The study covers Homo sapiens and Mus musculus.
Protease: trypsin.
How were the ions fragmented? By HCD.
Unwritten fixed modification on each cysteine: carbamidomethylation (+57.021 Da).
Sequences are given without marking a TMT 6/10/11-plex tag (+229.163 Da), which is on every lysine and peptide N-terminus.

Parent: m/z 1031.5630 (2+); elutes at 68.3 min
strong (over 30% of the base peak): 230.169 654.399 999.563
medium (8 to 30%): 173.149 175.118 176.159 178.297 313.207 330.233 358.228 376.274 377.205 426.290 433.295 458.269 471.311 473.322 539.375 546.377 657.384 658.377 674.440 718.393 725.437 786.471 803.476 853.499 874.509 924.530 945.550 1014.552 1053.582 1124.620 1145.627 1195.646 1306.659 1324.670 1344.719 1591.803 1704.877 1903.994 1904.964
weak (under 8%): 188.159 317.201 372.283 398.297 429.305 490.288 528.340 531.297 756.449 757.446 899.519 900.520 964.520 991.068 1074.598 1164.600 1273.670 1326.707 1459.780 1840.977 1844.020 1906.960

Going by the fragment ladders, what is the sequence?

Neutral precursor mass: 2061.111 Da, from m/z 1031.5630 at charge 2+.

y series (read from the C-terminus; start 19.018, water plus a proton):
y1 376.274: +357.256 = K(+229.16)
y2 433.295: +57.021 = G
y3 546.377: +113.082 = L/I
y4 674.440: +128.063 = Q
y5 803.476: +129.036 = E
y6 874.509: +71.033 = A
y7 945.550: +71.041 = A
y8 1074.598: +129.048 = E
y9 1145.627: +71.029 = A
y10 1273.670: +128.043 = Q
y11 1344.719: +71.049 = A
Spacing between the final y ion and MH+: 717.40 = residues left unassigned

b-ion ladder, read starting at the N-terminus, from a single proton (1.007):
b1 377.205: +376.198 = M(+15.99) with the terminal +229.16
b2 490.288: +113.083 = L/I
b4 718.393: +228.105 = a gap, perhaps D + L/I, or E + V, or M + P, or N + N

Partial sequence: M[Oxidation]L[228.105 Da]AQAEAAEQLGK. Each L may be isoleucine.

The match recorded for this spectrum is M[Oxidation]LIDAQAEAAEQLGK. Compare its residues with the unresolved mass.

ID accounts for the 228.105 gap (calc. 228.111).
The whole peptide comes to 2061.118 Da, against 2061.111 measured.

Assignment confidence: 99%
Fragment assignments: [(230.17, "intact tag"), (999.56, "precursor-CH4SO²⁺"), (654.40, "b4-CH4SO"), (376.27, "y1"), (433.30, "y2"), (1344.72, "y11"), (426.29, "b2-CH4SO"), (546.38, "y3"), (874.51, "y6"), (945.55, "y7"), (377.21, "b1"), (1145.63, "y9"), (539.38, "b3-CH4SO"), (1195.65, "b10-CH4SO"), (674.44, "y4"), (725.44, "b5-CH4SO"), (718.39, "b4"), (924.53, "b7-CH4SO"), (803.48, "y5"), (1273.67, "y10"), (1074.60, "y8"), (1326.71, "y11-H2O"), (490.29, "b2")]